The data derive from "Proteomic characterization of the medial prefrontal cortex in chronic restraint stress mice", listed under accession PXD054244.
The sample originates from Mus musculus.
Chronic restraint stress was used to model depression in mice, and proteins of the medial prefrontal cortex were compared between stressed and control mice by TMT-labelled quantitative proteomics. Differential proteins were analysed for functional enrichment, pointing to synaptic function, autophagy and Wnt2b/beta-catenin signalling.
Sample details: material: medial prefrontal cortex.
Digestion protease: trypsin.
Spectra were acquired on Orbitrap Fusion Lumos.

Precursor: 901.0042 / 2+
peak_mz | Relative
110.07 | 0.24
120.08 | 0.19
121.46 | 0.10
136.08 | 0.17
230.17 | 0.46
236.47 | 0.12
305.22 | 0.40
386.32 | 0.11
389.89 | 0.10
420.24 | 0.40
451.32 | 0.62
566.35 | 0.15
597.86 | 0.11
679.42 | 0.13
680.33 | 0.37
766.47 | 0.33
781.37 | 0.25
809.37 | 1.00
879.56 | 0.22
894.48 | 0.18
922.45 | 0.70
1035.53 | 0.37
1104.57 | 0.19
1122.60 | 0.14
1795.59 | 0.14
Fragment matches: 305.22 [intact tag], 420.24 [b1], 451.32 [y1], 566.35 [y2], 679.42 [y3], 680.33 [b3], 766.47 [y4], 781.37 [a4], 809.37 [b4], 879.56 [y5], 922.45 [b5], 1035.53 [b6], 1104.57 [b7-H2O]
Potential peptides: {"(tmtpro)-DMEELLSLDK(tmtpro)": 0.99}
Formula: C66[13C]14H135N13[15N]4O26S
Monoisotopic mass: 1799.9836 Da
Precursor error: +5.7 ppm
Share of listed intensity explained: 71%
Precursor neutral mass: 1799.994 Da
Order taken from the database: M2-E3